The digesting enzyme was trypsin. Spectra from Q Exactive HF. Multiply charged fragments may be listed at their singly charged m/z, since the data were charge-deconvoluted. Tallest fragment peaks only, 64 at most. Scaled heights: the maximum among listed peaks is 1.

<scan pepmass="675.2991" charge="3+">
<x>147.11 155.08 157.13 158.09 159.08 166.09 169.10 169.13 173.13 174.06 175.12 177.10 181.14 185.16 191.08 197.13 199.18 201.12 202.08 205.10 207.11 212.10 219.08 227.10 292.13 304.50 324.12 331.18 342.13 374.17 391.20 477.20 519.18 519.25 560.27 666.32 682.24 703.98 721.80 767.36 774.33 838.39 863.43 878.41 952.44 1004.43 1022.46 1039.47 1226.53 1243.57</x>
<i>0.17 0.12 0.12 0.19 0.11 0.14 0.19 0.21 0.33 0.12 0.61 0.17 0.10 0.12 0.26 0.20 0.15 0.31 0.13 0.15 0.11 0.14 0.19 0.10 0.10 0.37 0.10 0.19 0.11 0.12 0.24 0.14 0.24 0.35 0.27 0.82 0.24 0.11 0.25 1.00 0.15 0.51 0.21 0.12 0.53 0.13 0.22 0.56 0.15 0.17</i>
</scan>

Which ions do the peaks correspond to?
175.12 = y1+; 391.20 = y3+; 519.25 = y4+; 666.32 = y5+; 767.36 = y6+; 952.44 = y8+; 1039.47 = y9+; 1243.57 = y11+; 219.08 = b2+; 519.18 = b5+; 682.24 = b6+; 158.09 = y1-NH3+; 374.17 = y3-NH3+; 1022.46 = y9-NH3+; 1226.53 = y11-NH3+; 155.08 = b2-CH4SO+; 212.10 = b3-CH4SO+; 191.08 = a2+; 177.10 = int. GF-CO; 202.08 = int. SN; 205.10 = int. GF; 292.13 = int. GFS

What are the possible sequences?
* M[+15.9949]AGNEYVGFSNATFQSER | 0.99

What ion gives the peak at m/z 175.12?
Ion y1+ is the peak at m/z 175.12: the last residue (R), charge 1+.

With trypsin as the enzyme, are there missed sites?
Missed sites: 0.

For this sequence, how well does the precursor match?
The deviation from the calculated m/z of 675.2987 is +0.6 ppm.

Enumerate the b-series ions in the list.
b2, b5 and b6.